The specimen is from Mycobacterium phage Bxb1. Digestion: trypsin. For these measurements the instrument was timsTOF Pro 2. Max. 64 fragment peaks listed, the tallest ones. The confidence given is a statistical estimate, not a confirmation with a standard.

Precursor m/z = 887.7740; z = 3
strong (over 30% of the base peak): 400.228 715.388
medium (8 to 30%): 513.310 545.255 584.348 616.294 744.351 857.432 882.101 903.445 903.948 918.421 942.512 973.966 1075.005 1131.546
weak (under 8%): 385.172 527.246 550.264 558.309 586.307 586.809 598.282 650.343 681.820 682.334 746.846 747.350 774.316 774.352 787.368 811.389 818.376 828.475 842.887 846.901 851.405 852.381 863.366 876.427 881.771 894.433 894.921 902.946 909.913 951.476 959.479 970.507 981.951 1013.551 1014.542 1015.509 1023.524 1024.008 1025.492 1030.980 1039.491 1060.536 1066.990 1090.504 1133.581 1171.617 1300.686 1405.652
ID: SVTDAAAQILMNM[Oxidation]QGTANLMAIPQR (prob. 55%) / SVTDAAAQILM[Oxidation]NMQGTANLMAIPQR (prob. 45%)
The peaks do not settle the modification site.
Precursor neutral mass: 2660.300 Da
Peak labels (best match): 385.172 is b4-H2O+; 400.228 is y3+; 513.310 is y4+; 527.246 is b6-H2O+; 545.255 is b6+; 584.348 is y5+; 586.307 is y11++; 586.809 is y11++ isotope; 598.282 is b7-H2O+; 616.294 is b7+; 650.343 is y12++; 715.388 is y6+; 744.351 is b8+; 828.475 is y7+; 857.432 is b9+; 881.771 is precursor-H2O+++; 882.101 is precursor-NH3+++; 894.433 is y16-NH3++; 902.946 is y16++; 903.445 is y16++ isotope; 903.948 is y16++ 2nd isotope; 942.512 is y8+; 959.479 is y17++; 970.507 is b10+; 1013.551 is y9+; 1023.524 is y18++; 1171.617 is y11+